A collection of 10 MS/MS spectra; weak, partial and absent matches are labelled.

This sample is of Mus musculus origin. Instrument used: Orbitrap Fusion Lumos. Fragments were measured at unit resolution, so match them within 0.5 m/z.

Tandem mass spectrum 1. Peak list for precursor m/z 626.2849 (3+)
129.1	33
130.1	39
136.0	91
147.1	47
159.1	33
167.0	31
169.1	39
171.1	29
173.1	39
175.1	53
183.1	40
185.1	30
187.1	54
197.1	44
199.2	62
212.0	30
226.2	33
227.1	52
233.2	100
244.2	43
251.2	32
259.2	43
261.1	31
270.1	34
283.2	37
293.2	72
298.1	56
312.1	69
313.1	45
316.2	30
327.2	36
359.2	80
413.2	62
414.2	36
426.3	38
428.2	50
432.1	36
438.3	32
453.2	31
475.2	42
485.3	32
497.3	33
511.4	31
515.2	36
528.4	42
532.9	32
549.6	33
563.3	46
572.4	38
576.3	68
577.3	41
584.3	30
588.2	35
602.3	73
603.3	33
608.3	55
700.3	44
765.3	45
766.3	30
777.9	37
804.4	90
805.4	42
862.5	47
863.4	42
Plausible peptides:
#1 TPVDYIDLPYSSS[Phospho]PSR (95%)
Precursor mass error: +2.0 ppm
Explained intensity: 31%
Backbone bonds with an ion: 9 of 15
Organism: Mus musculus
Residues the ladder does not order: T1-P2, I6-D7, L8-P9, S11-S13, P14-S15
Marked peaks:
immonium Y: 136.0
b7: 804.4
y3: 359.2
y6-H3PO4 or y11-H3PO4++: 602.3
b5: 576.3
b2: 199.2
b4: 413.2
b3: 298.1
y1: 175.1
y7-H3PO4: 765.3
y6: 700.3
y7: 863.4
b7 13C: 805.4
a3: 270.1
a2: 171.1

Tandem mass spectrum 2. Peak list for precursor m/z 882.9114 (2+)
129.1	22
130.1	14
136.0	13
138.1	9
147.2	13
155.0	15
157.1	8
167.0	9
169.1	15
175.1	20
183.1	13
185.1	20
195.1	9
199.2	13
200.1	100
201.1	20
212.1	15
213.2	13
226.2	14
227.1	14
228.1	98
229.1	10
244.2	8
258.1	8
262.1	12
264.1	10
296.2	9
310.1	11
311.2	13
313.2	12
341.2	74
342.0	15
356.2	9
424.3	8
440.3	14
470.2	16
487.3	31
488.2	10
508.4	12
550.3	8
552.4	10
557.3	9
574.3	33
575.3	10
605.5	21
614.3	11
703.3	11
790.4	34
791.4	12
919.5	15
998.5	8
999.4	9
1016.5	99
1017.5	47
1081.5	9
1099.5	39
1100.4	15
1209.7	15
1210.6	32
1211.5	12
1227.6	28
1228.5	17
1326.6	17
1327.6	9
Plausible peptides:
#1 NILVQT[Phospho]PESESPQSR (99%)
Precursor mass error: -0.5 ppm
Explained intensity: 65%
Backbone bonds with an ion: 11 of 14
Organism: Mus musculus
Residues the ladder does not order: N1-I2, Q5-T6, P12-Q13
Marked peaks:
a2: 200.1
y9: 1016.5
b2: 228.1
b3: 341.2
y9 13C: 1017.5
y10-H3PO4: 1099.5
y7: 790.4
y5: 574.3
y4: 487.3
y11-H3PO4: 1227.6
y1: 175.1
y11-H3PO4 13C: 1228.5
y12-H3PO4: 1326.6
y4-NH3: 470.2
y10-H3PO4 13C: 1100.4
y8: 919.5
b4: 440.3
a3: 313.2
y2: 262.1
y7 13C: 791.4
y6: 703.3
y11-H3PO4++: 614.3
y5 13C: 575.3
y4 13C: 488.2
y9-NH3: 999.4
y5-NH3: 557.3
y12-H3PO4 13C: 1327.6
b5-H2O or y10-H3PO4++: 550.3
y1-H2O: 157.1
y2-H2O: 244.2

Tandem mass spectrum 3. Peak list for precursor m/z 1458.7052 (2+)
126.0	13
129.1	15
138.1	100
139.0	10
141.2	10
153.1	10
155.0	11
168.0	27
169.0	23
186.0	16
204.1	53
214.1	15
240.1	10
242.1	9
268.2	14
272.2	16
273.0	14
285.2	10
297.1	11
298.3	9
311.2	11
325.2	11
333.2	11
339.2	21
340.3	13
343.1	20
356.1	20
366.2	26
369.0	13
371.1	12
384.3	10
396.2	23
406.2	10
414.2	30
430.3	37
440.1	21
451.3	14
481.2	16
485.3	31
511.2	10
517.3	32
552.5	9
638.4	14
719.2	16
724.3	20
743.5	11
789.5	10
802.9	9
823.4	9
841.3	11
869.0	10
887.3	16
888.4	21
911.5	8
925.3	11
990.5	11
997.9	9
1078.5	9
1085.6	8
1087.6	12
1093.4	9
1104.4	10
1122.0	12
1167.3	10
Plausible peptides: unknown

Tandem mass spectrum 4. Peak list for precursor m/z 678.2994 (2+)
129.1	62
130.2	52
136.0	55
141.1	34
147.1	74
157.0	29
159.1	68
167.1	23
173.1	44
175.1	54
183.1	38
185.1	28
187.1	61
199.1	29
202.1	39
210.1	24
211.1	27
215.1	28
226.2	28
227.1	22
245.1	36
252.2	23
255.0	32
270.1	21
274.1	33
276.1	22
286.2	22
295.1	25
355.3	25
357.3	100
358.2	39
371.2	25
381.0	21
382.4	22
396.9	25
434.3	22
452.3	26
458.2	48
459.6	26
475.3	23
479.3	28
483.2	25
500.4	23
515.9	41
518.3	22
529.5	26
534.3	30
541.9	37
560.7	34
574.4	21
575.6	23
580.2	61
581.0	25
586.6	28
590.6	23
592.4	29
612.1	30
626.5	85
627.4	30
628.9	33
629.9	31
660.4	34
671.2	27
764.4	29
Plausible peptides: no peptide assigned

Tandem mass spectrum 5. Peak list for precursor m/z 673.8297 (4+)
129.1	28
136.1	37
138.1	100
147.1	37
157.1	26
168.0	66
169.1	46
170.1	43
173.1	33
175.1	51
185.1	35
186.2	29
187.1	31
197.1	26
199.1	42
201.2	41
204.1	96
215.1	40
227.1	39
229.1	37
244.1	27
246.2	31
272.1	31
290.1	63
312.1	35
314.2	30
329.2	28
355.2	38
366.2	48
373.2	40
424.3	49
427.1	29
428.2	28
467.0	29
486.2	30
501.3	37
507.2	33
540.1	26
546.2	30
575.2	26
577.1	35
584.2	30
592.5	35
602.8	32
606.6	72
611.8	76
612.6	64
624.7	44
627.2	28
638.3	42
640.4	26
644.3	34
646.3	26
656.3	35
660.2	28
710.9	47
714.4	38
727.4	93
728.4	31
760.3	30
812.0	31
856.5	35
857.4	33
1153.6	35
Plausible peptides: none found

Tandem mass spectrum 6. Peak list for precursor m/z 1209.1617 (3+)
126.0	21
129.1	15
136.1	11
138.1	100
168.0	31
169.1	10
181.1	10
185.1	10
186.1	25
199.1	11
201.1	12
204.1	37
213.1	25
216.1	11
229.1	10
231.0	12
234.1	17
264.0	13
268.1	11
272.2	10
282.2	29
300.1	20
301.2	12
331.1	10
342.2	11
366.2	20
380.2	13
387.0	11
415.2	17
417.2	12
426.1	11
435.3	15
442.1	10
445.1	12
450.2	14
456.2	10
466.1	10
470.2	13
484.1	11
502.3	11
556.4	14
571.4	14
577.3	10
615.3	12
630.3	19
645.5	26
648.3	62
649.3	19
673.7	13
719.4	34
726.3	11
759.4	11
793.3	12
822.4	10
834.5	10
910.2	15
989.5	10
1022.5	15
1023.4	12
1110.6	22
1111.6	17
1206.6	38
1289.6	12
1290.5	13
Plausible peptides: none found

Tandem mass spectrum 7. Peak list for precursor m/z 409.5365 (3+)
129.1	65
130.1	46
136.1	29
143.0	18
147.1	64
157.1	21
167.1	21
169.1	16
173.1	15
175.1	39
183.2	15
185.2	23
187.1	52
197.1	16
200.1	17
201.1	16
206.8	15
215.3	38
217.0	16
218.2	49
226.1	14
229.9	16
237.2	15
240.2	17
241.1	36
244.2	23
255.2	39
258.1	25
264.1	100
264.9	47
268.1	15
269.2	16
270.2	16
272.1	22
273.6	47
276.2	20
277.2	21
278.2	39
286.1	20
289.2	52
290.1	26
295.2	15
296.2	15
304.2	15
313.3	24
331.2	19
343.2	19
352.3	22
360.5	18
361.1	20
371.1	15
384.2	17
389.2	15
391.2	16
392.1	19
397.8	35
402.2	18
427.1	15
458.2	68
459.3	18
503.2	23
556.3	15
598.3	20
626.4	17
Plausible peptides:
#1 TRMS[Phospho]PATIAAK (90%)
#2 T[Phospho]RMSPATIAAK (10%)
Too few site-determining ions to place the modification firmly.
Precursor mass error: -1.1 ppm
Explained intensity: 34%
Backbone bonds with an ion: 8 of 10
Organism: Mus musculus
Residues the ladder does not order: T1-R2, P5-A6
Marked peaks under the best match:
b4-H3PO4: 458.2
y1-H2O: 129.1
y1: 147.1
y3: 289.2
y2: 218.2
b5-H3PO4++: 278.2
b2-NH3: 241.1
b2: 258.1
y5: 503.2
y3-NH3: 272.1
y4: 402.2
b4-H3PO4 13C: 459.3
y4-H2O: 384.2
b6-H3PO4: 626.4
y2-H2O: 200.1
b2-H2O: 240.2
b4: 556.3
b3: 389.2

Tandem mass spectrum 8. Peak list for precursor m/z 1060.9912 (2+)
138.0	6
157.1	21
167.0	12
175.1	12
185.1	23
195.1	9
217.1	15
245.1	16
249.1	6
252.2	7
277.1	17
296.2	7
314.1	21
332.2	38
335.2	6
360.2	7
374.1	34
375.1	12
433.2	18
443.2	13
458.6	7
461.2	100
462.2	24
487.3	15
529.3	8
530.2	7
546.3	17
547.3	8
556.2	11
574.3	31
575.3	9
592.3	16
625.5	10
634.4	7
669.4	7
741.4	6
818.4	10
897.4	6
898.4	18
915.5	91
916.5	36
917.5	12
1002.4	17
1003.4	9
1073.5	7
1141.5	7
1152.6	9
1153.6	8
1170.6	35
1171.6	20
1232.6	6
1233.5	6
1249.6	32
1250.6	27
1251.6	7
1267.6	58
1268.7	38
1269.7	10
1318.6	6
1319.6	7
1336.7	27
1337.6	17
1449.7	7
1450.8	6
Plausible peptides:
#1 SPFEIIS[Phospho]PPASPPEMTGQR (90%)
#2 S[Phospho]PFEIISPPASPPEMTGQR (5%)
Too few site-determining ions to place the modification firmly.
Precursor mass error: +1.4 ppm
Explained intensity: 69%
Backbone bonds with an ion: 12 of 18
Organism: Mus musculus
Residues the ladder does not order: S1-P2, E4-I5, I6-S7, P13-E14, M15-T16, G17-Q18
Marked peaks under the best match:
y4 or b4: 461.2
y8: 915.5
y12: 1267.6
b3: 332.2
y12 13C: 1268.7
y8 13C: 916.5
y11: 1170.6
b5: 574.3
y13-H3PO4: 1336.7
b2: 185.1
a2 or y1-H2O: 157.1
b3-H2O: 314.1
y11 13C: 1171.6
a4: 433.2
y8-NH3: 898.4
y9: 1002.4
a5: 546.3
y13-H3PO4 13C: 1337.6
y5: 592.3
b4-H2O: 443.2
b2-H2O: 167.0
y1: 175.1
b5-H2O: 556.2
y7: 818.4
y12-H2O++: 625.5
y9 13C: 1003.4
y11-H2O: 1152.6
y10: 1073.5
b6-H2O: 669.4
y12++: 634.4
y3: 360.2
y14-H3PO4: 1449.7
y14-H3PO4 13C: 1450.8
y8-H2O: 897.4

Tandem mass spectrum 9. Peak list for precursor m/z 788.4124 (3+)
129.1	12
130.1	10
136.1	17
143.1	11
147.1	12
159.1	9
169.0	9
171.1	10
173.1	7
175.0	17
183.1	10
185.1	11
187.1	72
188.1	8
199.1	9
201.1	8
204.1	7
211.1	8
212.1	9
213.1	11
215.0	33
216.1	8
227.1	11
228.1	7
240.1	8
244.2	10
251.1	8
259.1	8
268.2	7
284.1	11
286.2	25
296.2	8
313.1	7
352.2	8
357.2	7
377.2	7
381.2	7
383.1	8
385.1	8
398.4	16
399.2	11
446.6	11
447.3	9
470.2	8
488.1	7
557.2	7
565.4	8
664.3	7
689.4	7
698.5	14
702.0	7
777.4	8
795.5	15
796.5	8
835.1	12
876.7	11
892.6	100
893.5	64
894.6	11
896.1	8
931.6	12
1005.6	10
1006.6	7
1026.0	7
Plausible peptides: unknown

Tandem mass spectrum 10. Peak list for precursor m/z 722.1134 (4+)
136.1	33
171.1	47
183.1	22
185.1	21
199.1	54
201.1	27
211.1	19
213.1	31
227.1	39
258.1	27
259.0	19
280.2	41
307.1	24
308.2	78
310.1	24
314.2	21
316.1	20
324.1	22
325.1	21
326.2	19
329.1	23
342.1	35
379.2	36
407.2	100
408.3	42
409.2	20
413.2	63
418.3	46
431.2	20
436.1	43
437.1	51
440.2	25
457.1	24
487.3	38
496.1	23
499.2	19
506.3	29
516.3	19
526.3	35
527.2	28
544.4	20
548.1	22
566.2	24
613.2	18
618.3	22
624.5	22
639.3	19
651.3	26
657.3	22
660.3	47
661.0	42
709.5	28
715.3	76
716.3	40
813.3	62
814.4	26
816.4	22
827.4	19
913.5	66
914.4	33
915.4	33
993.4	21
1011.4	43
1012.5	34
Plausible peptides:
#1 ETEALLQSIGISPEPPLVPTPMS[Phospho]PSSK (70%)
#2 ETEALLQSIGISPEPPLVPTPMSPSS[Phospho]K (15%)
Too few site-determining ions to place the modification firmly.
Organism: Mus musculus
Marked peaks under the best match:
y7++: 407.2
y7-H3PO4: 715.3
y9-H3PO4: 913.5
b4-H2O: 413.2
y7: 813.3
y4: 418.3
y9: 1011.4
y6: 716.3
y5-H3PO4: 487.3
b5-H2O: 526.3
y9 13C: 1012.5
y8: 914.4
b2-H2O: 213.1
y9++: 506.3
y13++: 709.5
y7 13C: 814.4
y6-H3PO4: 618.3
b6: 657.3
y8-H3PO4: 816.4
y9-H2O: 993.4
b5: 544.4
b4: 431.2
b6-H2O: 639.3
a5: 516.3